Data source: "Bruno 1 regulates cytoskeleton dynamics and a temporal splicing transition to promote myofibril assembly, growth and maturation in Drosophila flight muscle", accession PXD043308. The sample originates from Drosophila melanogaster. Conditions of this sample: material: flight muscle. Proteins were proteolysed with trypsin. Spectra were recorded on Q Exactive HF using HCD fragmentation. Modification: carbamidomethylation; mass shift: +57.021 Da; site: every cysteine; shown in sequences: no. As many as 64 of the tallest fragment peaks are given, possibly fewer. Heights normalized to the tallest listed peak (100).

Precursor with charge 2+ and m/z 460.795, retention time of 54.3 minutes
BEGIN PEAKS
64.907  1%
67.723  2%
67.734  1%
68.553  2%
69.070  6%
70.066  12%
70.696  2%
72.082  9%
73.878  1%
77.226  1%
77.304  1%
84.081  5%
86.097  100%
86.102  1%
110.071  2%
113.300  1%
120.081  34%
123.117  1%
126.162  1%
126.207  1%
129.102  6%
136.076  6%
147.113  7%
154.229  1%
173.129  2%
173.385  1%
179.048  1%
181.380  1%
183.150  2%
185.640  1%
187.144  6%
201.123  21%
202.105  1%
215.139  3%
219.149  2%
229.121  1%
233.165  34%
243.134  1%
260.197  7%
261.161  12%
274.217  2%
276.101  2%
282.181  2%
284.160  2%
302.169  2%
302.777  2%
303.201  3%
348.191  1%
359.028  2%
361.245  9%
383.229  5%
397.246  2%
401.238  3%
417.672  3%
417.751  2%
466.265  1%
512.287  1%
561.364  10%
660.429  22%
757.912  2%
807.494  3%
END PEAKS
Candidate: IFVTVTIK
How sure: high
Other possibilities: none
PTMs: none
Share of listed intensity explained: 77%
Bonds covered: 6 of 7
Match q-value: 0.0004
Source protein: Stretchin-Mlck, isoform R (Strn-Mlck, A1ZA73)
Location: 1904-1911
Protein's organism: Drosophila melanogaster
Neutral mass: 919.575 Da
Fragment ions:
- Imm-V, 72.082
- Imm-K-NH3, 84.081
- Imm-L/I, 86.097
- Imm-F, 120.081
- y1-H2O, 129.102
- y1, 147.113
- VT-CO internal, 173.129
- TI-CO internal, 187.144
- VT internal, 201.123
- TI internal, 215.139
- a2, 233.165
- y2, 260.197
- b2, 261.161
- TVT-H2O internal, 284.160
- TVT internal, 302.169
- FVT internal, 348.191
- y3, 361.245
- VTVT internal, 401.238
- y5, 561.364
- y6, 660.429
- y7, 807.494